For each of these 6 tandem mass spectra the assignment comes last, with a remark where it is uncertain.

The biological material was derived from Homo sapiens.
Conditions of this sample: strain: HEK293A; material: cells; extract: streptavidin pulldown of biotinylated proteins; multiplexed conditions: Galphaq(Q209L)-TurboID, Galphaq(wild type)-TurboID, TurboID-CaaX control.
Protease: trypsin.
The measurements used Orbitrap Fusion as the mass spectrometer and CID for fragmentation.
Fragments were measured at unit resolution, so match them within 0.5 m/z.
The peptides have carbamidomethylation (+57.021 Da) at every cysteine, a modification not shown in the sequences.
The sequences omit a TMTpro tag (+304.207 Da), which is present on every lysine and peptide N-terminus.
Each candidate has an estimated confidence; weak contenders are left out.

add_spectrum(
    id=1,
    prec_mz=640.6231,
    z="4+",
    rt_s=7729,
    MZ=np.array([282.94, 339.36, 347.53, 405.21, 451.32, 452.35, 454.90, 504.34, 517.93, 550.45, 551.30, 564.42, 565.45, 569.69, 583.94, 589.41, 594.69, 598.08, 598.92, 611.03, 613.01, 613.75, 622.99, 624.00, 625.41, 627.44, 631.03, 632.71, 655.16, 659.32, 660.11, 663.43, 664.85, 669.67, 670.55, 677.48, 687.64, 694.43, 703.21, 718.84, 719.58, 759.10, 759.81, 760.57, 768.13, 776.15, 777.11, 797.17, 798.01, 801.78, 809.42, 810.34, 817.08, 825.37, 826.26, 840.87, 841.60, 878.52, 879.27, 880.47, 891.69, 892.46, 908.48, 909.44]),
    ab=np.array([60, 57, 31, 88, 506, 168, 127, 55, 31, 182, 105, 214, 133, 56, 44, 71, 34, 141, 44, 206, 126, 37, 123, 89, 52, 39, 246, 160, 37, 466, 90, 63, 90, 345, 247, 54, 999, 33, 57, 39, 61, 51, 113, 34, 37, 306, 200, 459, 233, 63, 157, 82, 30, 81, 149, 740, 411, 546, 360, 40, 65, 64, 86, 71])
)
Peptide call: FGNADVVNVLSSHHLIVK at M+2
Assignment confidence: 0.80
Other possibilities: FGNADVVN(+0.98)VLSSHHLIVK at M+1 - 0.20
Deamidation and a 13C precursor both add about 1 Da.
Protein's organism: Homo sapiens
Precursor neutral mass: 2558.463 Da (M+2 peak)
Fragment matches under the best match: 451.32 -> y1, 550.45 -> y2, 611.03 -> b9++, 613.01 -> y8++, 663.43 -> y3, 669.67 -> y9++, 694.43 -> b4, 776.15 -> y11++, 809.42 -> b5, 810.34 -> b5 M+1, 825.37 -> y12++, 908.48 -> b6

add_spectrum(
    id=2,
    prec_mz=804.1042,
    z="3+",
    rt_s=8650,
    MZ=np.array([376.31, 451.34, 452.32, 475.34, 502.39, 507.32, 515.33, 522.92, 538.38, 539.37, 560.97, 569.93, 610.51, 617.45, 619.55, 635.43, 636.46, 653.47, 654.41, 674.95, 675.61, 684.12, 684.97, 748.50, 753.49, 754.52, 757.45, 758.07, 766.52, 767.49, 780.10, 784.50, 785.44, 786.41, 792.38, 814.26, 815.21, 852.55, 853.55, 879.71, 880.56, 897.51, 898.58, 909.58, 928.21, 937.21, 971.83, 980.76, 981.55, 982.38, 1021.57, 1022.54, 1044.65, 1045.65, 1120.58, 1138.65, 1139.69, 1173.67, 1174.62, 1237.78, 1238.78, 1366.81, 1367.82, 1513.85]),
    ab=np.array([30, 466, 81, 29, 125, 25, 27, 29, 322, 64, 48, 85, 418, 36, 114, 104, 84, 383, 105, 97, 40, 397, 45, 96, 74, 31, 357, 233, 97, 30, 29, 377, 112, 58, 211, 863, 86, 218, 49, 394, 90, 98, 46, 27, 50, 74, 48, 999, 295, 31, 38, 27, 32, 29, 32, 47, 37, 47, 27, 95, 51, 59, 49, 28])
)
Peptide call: AVN(+0.98)YVGAGTVEFIMDSK
Assignment confidence: 0.95
Formula: C96[13C]14H174N20[15N]4O33S
Theoretical neutral mass: 2409.2747 Da
Protein's organism: Homo sapiens
Precursor neutral mass: 2409.291 Da
Fragment matches: 376.31 -> b1, 451.34 -> y1, 452.32 -> y1 M+1, 475.34 -> b2, 522.92 -> y6++, 538.38 -> y2, 539.37 -> y2 M+1, 560.97 -> b9-H2O++, 569.93 -> b9++, 610.51 -> b10-H2O++, 619.55 -> b10++, 635.43 -> y3-H2O, 653.47 -> y3, 654.41 -> y3 M+1, 674.95 -> b11-H2O++, 684.12 -> b11++, 748.50 -> b12-H2O++, 753.49 -> b4, 754.52 -> b4 M+1, 757.45 -> b12++, 766.52 -> y4-H2O, 780.10 -> y12++, 784.50 -> y4, 785.44 -> y4 M+1, 814.26 -> b13++, 852.55 -> b5, 853.55 -> b5 M+1, 879.71 -> b14++, 897.51 -> y5, 898.58 -> y5 M+1, 909.58 -> b6, 928.21 -> b15-H2O++, 937.21 -> b15++, 980.76 -> b16++, 1044.65 -> y6, 1138.65 -> b9, 1139.69 -> b9 M+1, 1173.67 -> y7, 1174.62 -> y7 M+1, 1237.78 -> b10, 1238.78 -> b10 M+1, 1366.81 -> b11, 1367.82 -> b11 M+1, 1513.85 -> b12

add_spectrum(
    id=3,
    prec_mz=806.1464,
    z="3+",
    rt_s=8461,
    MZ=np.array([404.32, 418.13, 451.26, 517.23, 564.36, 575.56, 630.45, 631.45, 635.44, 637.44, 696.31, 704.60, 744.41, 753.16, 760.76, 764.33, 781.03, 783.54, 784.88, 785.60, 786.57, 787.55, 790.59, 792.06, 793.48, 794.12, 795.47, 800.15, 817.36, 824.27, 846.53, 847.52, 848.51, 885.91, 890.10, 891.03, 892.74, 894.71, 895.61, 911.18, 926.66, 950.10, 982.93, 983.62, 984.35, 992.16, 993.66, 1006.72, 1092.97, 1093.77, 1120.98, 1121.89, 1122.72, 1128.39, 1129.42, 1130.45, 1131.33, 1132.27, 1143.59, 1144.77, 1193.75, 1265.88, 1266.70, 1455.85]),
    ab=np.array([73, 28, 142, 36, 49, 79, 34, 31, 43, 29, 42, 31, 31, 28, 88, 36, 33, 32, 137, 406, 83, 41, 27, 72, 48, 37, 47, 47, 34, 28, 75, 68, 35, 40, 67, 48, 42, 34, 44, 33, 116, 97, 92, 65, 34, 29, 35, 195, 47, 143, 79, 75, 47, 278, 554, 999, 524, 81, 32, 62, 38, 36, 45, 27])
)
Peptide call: VLLSEFRPSGELFAIK at M+2
Assignment confidence: 0.99
Formula: C101[13C]14H186N22[15N]4O29
Theoretical neutral mass: 2413.4230 Da
Protein's organism: Homo sapiens
Precursor neutral mass: 2415.417 Da (M+2 peak)
Fragment matches: 404.32 -> b1, 451.26 -> y1, 517.23 -> b2, 564.36 -> y2, 630.45 -> b3, 635.44 -> y3, 760.76 -> b11++, 784.88 -> y11++, 846.53 -> b5, 895.61 -> y5, 982.93 -> b15++, 993.66 -> b6, 1265.88 -> y9

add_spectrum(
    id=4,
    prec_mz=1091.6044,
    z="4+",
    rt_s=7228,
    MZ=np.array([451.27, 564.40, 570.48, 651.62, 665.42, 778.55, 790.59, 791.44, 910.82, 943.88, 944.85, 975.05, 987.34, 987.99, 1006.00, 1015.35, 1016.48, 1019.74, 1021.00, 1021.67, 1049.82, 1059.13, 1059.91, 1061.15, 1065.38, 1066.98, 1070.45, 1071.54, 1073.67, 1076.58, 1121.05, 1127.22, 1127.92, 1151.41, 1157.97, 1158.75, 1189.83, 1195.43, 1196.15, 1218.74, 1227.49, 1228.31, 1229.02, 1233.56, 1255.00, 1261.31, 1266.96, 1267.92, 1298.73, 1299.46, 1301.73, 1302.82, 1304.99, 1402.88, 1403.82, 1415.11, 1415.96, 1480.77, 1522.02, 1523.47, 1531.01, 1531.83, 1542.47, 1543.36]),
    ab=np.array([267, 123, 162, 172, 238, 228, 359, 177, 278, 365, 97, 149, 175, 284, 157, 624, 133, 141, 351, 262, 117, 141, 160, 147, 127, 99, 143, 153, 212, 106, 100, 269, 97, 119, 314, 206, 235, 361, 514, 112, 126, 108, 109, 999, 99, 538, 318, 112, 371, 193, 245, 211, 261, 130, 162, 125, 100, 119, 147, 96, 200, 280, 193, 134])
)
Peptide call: KDQATENTSPLNTPHTSAN(+0.98)LVMTPQGQLLTLK at M+1
Assignment confidence: 0.25
Other possibilities: KDQATEN(+0.98)TSPLNTPHTSANLVMTPQGQLLTLK at M+1 - 0.25; KDQATENTSPLN(+0.98)TPHTSANLVMTPQGQLLTLK at M+1 - 0.25; KDQATENTSPLNTPHTSANLVMTPQGQLLTLK at M+2 - 0.05; something unlisted - 0.20
Deamidation and a 13C precursor both add about 1 Da.
Precursor neutral mass: 4362.388 Da (M+1 peak)
Fragment matches under the best match: 451.27 -> y1, 564.40 -> y2, 651.62 -> y9++, 665.42 -> y3, 778.55 -> y4, 943.88 -> b21+++, 1019.74 -> y6, 1076.58 -> y7, 1157.97 -> b27+++, 1233.56 -> b29+++, 1266.96 -> b30+++, 1301.73 -> y9, 1302.82 -> y9 M+1, 1304.99 -> b31+++, 1402.88 -> y10, 1415.11 -> b21++, 1480.77 -> b22++

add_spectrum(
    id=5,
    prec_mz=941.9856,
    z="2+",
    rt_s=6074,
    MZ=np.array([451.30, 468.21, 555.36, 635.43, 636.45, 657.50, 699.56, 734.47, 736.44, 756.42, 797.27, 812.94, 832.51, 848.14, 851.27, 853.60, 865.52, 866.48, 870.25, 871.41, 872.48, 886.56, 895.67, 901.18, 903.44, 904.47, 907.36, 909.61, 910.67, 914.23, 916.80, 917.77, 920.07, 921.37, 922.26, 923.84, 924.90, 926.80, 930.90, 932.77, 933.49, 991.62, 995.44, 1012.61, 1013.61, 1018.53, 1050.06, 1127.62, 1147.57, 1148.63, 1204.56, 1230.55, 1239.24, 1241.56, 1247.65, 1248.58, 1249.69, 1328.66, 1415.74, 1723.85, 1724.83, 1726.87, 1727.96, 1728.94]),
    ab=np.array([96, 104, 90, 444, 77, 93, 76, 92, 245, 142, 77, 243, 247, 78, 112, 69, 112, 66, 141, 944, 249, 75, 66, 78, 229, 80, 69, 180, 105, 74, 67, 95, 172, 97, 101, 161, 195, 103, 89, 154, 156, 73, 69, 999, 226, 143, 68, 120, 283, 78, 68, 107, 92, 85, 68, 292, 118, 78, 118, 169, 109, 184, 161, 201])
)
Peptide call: YSSGGN(+0.98)FETPSK
Assignment confidence: 0.98
Formula: C71[13C]14H129N15[15N]4O28
Theoretical neutral mass: 1881.9606 Da
Protein's organism: Homo sapiens
Precursor neutral mass: 1881.957 Da
Fragment matches: 451.30 -> y1, 468.21 -> b1, 555.36 -> b2, 635.43 -> y3, 636.45 -> y3 M+1, 736.44 -> y4, 756.42 -> b5, 865.52 -> y5, 866.48 -> y5 M+1, 871.41 -> b6, 872.48 -> b6 M+1, 995.44 -> y6-NH3, 1012.61 -> y6, 1013.61 -> y6 M+1, 1018.53 -> b7, 1127.62 -> y7, 1147.57 -> b8, 1148.63 -> b8 M+1, 1230.55 -> b9-H2O, 1241.56 -> y9, 1248.58 -> b9, 1249.69 -> b9 M+1, 1415.74 -> y11

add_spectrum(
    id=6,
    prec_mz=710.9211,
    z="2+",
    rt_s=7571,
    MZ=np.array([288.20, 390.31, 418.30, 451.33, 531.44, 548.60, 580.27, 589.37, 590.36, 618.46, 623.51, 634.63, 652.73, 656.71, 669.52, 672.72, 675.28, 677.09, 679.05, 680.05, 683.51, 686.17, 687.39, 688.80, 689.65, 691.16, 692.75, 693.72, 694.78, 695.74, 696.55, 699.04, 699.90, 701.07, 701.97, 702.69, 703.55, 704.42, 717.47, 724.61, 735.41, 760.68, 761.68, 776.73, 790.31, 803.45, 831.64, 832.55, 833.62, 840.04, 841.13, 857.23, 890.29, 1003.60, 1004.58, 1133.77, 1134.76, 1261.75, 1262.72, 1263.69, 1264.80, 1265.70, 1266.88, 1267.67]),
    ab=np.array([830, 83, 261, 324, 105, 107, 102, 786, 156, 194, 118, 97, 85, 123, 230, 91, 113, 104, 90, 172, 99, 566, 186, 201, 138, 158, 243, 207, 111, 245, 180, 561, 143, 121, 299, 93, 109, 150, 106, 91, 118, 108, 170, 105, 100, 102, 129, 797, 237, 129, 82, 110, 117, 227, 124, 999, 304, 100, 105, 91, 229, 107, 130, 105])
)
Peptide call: IISVN(+0.98)SVDLR
Assignment confidence: 0.98
Formula: C56[13C]7H110N14[15N]2O20
Theoretical neutral mass: 1419.8258 Da
Protein's organism: Homo sapiens
Precursor neutral mass: 1419.828 Da
Fragment matches: 288.20 -> y2, 390.31 -> a1, 418.30 -> b1, 531.44 -> b2, 589.37 -> y5, 618.46 -> b3, 701.97 -> p-H2O++, 704.42 -> y6, 717.47 -> b4, 803.45 -> y7, 832.55 -> b5, 833.62 -> b5 M+1, 1003.60 -> y9, 1004.58 -> y9 M+1, 1133.77 -> b8, 1134.76 -> b8 M+1